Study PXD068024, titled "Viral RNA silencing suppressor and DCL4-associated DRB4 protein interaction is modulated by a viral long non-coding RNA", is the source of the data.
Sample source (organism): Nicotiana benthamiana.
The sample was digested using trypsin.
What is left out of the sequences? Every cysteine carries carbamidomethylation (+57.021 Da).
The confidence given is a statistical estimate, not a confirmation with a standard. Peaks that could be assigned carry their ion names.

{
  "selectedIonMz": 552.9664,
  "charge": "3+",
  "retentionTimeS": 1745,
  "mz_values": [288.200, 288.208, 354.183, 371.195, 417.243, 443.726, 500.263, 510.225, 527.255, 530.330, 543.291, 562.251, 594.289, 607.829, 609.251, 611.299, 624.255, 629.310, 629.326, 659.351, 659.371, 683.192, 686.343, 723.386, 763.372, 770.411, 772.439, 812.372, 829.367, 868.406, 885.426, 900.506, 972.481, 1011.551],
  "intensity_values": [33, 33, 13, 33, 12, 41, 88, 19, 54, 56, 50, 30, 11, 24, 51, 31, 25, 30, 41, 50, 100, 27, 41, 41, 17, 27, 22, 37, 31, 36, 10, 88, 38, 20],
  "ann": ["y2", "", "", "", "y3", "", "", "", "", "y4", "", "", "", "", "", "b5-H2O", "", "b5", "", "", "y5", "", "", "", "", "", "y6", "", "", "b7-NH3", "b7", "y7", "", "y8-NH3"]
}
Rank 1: EKEELQQLEIELR 0.99
Cleavages seen: 7 of 12 | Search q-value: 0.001 | Order not fixed by the main ion series: E1-L5, L12-R13